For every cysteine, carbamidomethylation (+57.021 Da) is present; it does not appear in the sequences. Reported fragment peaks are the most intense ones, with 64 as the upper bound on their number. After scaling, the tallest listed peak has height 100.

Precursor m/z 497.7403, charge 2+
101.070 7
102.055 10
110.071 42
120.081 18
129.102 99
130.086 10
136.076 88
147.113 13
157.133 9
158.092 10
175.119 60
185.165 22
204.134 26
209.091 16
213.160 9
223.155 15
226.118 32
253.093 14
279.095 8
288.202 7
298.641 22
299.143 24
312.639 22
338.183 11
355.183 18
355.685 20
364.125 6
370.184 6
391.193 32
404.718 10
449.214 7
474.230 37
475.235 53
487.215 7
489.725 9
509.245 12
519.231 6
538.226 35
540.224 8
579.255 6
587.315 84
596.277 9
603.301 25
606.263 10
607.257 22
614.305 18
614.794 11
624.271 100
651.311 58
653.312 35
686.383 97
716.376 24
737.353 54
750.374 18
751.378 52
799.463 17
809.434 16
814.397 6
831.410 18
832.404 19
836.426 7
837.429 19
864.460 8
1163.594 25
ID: YDIQHYR (99%)
Modified residues: none; Theoretical neutral mass: 993.4668 Da; Precursor error: -0.8 ppm; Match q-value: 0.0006; Neutral mass: 993.466 Da; Stretches of unproven order: none
Ion assignments:
101.070 7 imm Q
102.055 10 unassigned
110.071 42 imm H
120.081 18 unassigned
129.102 99 unassigned
130.086 10 unassigned
136.076 88 imm Y
147.113 13 unassigned
157.133 9 unassigned
158.092 10 y1-NH3
175.119 60 y1
185.165 22 unassigned
204.134 26 unassigned
209.091 16 unassigned
213.160 9 unassigned
223.155 15 unassigned
226.118 32 unassigned
253.093 14 unassigned
279.095 8 b2
288.202 7 unassigned
298.641 22 unassigned
299.143 24 unassigned
312.639 22 unassigned
338.183 11 y2
355.183 18 unassigned
355.685 20 unassigned
364.125 6 unassigned
370.184 6 unassigned
391.193 32 unassigned
404.718 10 unassigned
449.214 7 unassigned
474.230 37 unassigned
475.235 53 y3
487.215 7 unassigned
489.725 9 unassigned
509.245 12 unassigned
519.231 6 unassigned
538.226 35 unassigned
540.224 8 unassigned
579.255 6 unassigned
587.315 84 unassigned
596.277 9 unassigned
603.301 25 y4
606.263 10 unassigned
607.257 22 unassigned
614.305 18 unassigned
614.794 11 unassigned
624.271 100 unassigned
651.311 58 unassigned
653.312 35 unassigned
686.383 97 unassigned
716.376 24 y5
737.353 54 unassigned
750.374 18 unassigned
751.378 52 unassigned
799.463 17 unassigned
809.434 16 unassigned
814.397 6 y6-NH3
831.410 18 y6
832.404 19 unassigned
836.426 7 unassigned
837.429 19 unassigned
864.460 8 unassigned
1163.594 25 unassigned
Apparently also in the isolation window: DKQDHIVIM[Oxidation]SER [z=3] - y3 391.193, b4 487.215, y4 538.226, b5 624.271, y5 651.311, b6 737.353, b7 836.426

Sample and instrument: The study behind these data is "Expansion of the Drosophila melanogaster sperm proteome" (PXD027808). Source species: Drosophila melanogaster. Sample details: strain: w1118; material: sperm from seminal vesicles; time: 7 days old; medium: cornmeal medium. Cleavage enzyme: trypsin. Run on Q Exactive.